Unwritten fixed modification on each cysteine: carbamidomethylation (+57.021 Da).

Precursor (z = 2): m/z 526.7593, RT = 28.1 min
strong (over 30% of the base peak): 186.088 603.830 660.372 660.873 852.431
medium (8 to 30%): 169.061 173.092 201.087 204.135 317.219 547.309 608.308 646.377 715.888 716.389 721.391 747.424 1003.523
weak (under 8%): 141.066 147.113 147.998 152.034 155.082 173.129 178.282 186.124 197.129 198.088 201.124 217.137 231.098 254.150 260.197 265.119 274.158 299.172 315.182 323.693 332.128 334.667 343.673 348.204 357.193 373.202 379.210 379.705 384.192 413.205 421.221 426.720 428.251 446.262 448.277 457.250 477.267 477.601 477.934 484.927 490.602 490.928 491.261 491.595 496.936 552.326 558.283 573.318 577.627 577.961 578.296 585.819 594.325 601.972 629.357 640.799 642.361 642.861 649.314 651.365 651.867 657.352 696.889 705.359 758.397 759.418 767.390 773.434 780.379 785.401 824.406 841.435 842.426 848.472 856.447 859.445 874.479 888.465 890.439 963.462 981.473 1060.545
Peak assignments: y1 +K 147.113, y2 +L 260.197, y4 +ST 448.277, y5 +C 608.308, y6 +L 721.391, y7 +M 852.431, y7^2 426.720, y8 +E 981.473, b2 +AE 201.087, b3 +M 332.128, y8-H2O 963.462, a2 173.092
Best hit: AEMLCSTLK (prob. 99%)
Calculated mass: 1051.5042 Da
Bond coverage: 7 of 8
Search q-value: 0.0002
Residues whose order the peaks leave open: S6-T7

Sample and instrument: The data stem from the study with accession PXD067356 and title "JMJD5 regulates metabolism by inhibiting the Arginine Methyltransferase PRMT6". Species listed for the study: Homo sapiens and Mus musculus. The sample: genotype: JMJD5 catalytically dead mutant. Enzyme: trypsin. Acquired on Orbitrap Fusion Lumos with HCD.